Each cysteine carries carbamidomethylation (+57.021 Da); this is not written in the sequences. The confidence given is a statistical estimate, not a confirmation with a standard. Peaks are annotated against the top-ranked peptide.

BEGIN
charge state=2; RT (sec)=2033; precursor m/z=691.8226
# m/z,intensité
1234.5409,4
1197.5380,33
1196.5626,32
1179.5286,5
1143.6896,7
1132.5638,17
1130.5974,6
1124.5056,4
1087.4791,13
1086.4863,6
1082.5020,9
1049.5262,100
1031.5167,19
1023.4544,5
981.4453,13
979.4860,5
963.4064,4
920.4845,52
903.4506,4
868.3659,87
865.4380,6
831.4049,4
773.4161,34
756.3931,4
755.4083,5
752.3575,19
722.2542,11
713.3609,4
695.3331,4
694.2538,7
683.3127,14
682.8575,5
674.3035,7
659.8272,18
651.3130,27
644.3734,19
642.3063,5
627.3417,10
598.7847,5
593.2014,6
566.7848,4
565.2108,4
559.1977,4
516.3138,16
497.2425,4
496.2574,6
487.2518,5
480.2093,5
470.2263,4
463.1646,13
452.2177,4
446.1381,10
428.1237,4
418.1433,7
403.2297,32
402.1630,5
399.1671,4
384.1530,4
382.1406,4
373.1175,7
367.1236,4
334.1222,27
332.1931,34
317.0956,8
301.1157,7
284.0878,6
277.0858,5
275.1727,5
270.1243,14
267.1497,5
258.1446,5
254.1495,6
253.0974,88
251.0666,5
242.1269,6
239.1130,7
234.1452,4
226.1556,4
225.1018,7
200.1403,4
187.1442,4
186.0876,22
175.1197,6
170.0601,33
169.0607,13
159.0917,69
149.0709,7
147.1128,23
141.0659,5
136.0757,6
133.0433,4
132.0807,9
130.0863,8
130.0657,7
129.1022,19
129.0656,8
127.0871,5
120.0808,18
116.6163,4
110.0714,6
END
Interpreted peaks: 147.11 y1 +K, 275.17 y2 +Q, 332.19 y3 +G, 403.23 y4 +A, 516.31 y5 +L, 644.37 y6 +Q, 773.42 y7 +E, 920.48 y8 +F, 1049.53 y9 +E, 1196.56 y10 +M(+15.99), 598.78 y10(2+), 334.12 b2 +WM(+15.99), 463.16 b3 +E, 129.10 y1-H2O, 130.09 y1-NH3, 258.14 y2-NH3, 627.34 y6-NH3, 755.41 y7-H2O, 756.39 y7-NH3, 903.45 y8-NH3, 1031.52 y9-H2O, 1132.56 y10-CH4SO, 1179.53 y10-NH3, 566.78 y10-CH4SO(2+), 270.12 b2-CH4SO, 399.17 b3-CH4SO, 659.83 precursor-CH4SO(2+), 683.31 precursor-NH3(2+), 129.07 internal AG, 277.09 internal M(+15.99)E, 120.08 imm. F, 159.09 imm. W
Sequence: WM(+15.99)EFEQLAGQK
Probability: 99%
Mods: oxidation on M2
Chemical formula: C62H91N15O19S
Calculated mass: 1381.6336 Da
Precursor error: -2.2 ppm
Residues whose order the peaks leave open: none
Another precursor seems to contribute: GQDTLPCDWYK, 2+, precursor 691.81. Ions: 186.09 b2, 301.12 b3, 402.16 b4, 496.26 y3, 868.37 y6, 981.45 y7, 1082.50 y8

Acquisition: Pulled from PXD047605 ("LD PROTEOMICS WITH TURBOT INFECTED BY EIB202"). Organism: Scophthalmus maximus. Experimental condition: material: liver lipid droplets; time: 48 hours post-injection; treatment: PBS injection (control). The protease here was trypsin. Fragmentation: HCD; instrument: Q Exactive HF.